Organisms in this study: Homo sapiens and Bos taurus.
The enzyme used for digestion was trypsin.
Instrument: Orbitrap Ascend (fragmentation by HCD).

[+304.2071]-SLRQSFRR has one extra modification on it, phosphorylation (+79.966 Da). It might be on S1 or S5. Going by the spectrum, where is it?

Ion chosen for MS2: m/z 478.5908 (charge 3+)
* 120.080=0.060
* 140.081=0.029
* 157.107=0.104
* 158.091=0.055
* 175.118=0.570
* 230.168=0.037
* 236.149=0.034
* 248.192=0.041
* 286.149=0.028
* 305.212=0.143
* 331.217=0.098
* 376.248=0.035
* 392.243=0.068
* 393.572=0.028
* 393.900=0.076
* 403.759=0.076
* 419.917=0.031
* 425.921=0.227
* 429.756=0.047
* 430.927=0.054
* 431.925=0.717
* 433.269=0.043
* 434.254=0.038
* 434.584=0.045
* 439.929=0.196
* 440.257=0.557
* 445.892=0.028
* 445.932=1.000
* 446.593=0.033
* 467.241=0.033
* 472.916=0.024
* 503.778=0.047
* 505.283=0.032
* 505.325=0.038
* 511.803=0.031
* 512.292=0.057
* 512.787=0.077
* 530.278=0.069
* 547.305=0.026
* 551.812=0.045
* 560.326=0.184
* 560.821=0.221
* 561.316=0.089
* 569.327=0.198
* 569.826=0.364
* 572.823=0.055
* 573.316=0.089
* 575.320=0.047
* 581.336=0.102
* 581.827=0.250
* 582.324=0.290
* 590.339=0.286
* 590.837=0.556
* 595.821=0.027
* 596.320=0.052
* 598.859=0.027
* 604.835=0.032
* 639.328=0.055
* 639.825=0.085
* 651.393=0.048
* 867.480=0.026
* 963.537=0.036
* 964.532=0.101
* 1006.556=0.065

Ion(s) b1 at 392.243 and b2 at 505.325: match for S5, no match for S1. Assigned site S5: [+304.2071]-SLRQS[+79.9663]FRR.

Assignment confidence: almost certain
Ions assigned: {"imm. F": 120.08, "y1-H2O": 157.11, "y1-NH3": 158.09, "y1": 175.12, "tag ion": 305.21, "y2": 331.22, "b1": 392.24, "b5-H3PO4^2+": 429.76, "parent-H3PO4^3+": 445.93, "parent-NH3^3+": 472.92, "b2": 505.33, "y4-H3PO4": 547.31, "b7-H3PO4^2+": 581.34}